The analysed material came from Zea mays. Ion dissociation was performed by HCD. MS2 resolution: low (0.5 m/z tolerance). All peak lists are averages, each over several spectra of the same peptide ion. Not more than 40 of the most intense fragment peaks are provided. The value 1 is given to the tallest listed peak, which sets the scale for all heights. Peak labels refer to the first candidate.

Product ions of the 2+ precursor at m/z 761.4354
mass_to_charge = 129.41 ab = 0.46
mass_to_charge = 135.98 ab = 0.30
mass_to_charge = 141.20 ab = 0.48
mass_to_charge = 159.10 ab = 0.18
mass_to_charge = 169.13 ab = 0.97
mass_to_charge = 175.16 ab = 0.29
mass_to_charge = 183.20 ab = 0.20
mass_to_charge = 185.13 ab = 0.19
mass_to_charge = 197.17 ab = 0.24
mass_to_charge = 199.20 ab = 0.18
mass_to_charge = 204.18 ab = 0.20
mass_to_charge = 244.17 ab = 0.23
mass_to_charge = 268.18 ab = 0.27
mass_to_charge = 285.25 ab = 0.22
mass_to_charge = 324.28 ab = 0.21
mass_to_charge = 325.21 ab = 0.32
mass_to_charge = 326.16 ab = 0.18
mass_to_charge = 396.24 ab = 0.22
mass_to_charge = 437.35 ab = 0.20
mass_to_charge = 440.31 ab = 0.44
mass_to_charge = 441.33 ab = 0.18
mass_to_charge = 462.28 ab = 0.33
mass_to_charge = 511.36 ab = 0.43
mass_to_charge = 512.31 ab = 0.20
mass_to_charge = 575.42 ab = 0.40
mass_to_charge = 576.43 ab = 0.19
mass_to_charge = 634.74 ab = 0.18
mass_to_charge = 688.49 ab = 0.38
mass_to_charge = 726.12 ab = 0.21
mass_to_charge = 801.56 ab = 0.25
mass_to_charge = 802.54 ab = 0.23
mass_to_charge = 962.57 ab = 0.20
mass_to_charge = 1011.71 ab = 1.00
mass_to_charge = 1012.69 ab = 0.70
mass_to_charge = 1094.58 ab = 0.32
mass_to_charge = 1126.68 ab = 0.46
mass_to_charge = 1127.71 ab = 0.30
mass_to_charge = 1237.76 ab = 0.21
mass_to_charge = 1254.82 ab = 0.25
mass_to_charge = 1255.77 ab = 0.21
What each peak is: y2 204.18; y5 462.28; y6 575.42; y7 688.49; y8 801.56; y10 1011.71; y11 1126.68; y12 1254.82; y14^2+ 726.12; b2 169.13; b3 268.18; b4 396.24; b5 511.36; y12-17 1237.76; a2 141.20; b5 isotope 512.31; y6 isotope 576.43; y10 isotope 1012.69; y11 isotope 1127.71; y12 isotope 1255.77
Call: APVQDPILLLNGSGK, confident
Chemical formula: C68H116N18O21; Monoisotopic mass: 1520.8562 Da; Order taken from the database: P6-I7, N11-S13, G14-K15